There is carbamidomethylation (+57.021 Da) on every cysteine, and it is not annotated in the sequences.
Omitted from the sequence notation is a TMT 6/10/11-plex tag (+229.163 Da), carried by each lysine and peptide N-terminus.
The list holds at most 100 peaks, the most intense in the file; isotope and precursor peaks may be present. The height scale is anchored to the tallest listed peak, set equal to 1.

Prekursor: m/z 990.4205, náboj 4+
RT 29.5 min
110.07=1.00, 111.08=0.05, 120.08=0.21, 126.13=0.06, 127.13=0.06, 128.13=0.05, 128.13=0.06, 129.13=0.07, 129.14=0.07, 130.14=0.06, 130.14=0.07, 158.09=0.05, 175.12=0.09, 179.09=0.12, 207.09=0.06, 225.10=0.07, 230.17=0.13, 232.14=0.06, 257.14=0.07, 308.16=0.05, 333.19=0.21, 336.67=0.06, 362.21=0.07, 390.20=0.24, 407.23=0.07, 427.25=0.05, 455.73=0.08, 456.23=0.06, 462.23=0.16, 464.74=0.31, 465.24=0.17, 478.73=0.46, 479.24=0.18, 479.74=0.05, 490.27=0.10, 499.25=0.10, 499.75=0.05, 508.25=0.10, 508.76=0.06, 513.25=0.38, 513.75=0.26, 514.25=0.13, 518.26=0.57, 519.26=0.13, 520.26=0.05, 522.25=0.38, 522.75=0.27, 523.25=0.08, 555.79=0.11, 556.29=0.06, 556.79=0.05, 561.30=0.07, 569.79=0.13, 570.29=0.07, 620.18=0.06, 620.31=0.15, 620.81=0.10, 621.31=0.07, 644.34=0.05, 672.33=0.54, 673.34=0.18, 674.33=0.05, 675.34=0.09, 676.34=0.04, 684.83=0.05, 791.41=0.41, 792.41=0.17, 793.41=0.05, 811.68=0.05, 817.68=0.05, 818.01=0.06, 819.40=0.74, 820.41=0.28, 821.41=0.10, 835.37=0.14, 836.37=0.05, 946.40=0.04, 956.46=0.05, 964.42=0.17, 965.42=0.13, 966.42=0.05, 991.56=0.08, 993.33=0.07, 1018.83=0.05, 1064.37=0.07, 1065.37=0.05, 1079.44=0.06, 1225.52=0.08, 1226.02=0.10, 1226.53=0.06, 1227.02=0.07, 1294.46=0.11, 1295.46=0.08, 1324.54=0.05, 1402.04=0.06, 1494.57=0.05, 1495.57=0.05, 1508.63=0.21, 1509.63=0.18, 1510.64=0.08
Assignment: CQPGFHSLTEAGCRPCSCDPSGSTDECNVETGR picked at isotope +1 (85%); or CQPGFHSLTEAGCR(cit)PCSCDPSGSTDECNVETGR (5%)
Formula: C153[13C]4H246N49[15N]O60S5
Calculated mass: 3956.6443 Da
Intensity explained: 82%
From protein: Laminin subunit gamma-1 (Lamc1, F8VQJ3)
Position in protein: 428-460
Species: Mus musculus
What each peak is, assuming the first: y1 (175.12); y2 (232.14); y3 (333.19); y4 (462.23); y5 (561.30); y6 (675.34); y7 (835.37); y8 (964.42); y9 (1079.44); y12 (1324.54); y14 (1508.63); b1 (390.20); b2 (518.26); b4 (672.33); b5 (819.40); b6 (956.46); b6^2 (478.73); b7^2 (522.25); b19^2 (1225.52); y1-NH3 (158.09); y8-H2O (946.40); b7-H2O^2 (513.25); b8-H2O^2 (569.79); b9-H2O^2 (620.31); b10-H2O^2 (684.83); a1 (362.21); a2 (490.27); a4 (644.34); a5 (791.41); HS-H2O internal (207.09); HS internal (225.10); PCSCD internal (620.18); imm. H (110.07); imm. F (120.08); intact tag (230.17); reporter (126.13); reporter (127.13); reporter (128.13); reporter (128.13); reporter (129.13); reporter (129.14); reporter (130.14); reporter (130.14); imm. H M+1 (111.08); b6^2 M+1 (479.24); b6^2 M+2 (479.74); b7-H2O^2 M+1 (513.75); b7-H2O^2 M+2 (514.25); b2 M+1 (519.26); b7^2 M+1 (522.75); b7^2 M+2 (523.25); b8-H2O^2 M+1 (570.29); b9-H2O^2 M+1 (620.81); b9-H2O^2 M+2 (621.31); b4 M+1 (673.34); b4 M+2 (674.33); y6 M+1 (676.34); a5 M+1 (792.41); a5 M+2 (793.41); b5 M+1 (820.41); b5 M+2 (821.41); y7 M+1 (836.37); y8 M+1 (965.42); y8 M+2 (966.42); b19^2 M+1 (1226.02); b19^2 M+2 (1226.53); b19^2 M+3 (1227.02); y14 M+1 (1509.63); y14 M+2 (1510.64)

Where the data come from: The sample is from Mus musculus. The proteins underwent trypsin digestion. Tandem mass spectra were obtained on Q Exactive by means of HCD fragmentation.